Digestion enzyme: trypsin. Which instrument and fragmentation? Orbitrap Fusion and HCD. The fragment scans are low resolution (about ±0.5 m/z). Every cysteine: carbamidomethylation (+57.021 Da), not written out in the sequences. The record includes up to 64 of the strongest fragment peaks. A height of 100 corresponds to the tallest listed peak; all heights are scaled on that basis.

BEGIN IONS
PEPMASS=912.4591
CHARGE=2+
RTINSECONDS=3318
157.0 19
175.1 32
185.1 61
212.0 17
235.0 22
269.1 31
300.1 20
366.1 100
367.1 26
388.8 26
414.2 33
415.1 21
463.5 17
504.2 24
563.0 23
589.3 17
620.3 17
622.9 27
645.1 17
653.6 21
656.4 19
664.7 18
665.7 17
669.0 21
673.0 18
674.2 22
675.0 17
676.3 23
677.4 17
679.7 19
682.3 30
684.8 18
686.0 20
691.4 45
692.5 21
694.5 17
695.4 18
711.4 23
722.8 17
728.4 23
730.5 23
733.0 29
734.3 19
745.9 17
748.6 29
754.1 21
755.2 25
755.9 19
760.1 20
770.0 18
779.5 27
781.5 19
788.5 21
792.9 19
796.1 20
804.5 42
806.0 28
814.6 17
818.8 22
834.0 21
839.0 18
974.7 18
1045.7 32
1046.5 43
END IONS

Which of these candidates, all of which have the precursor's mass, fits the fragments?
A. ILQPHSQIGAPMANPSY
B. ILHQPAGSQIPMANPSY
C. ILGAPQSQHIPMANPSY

Chosen: A (ILQPHSQIGAPMANPSY).

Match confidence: 0.99
Annotation: 269.1 [y2], 366.1 [y3], 682.3 [y6], 589.3 [b5], 676.3 [b6], 804.5 [b7], 1045.7 [b10], 367.1 [y3 iso1]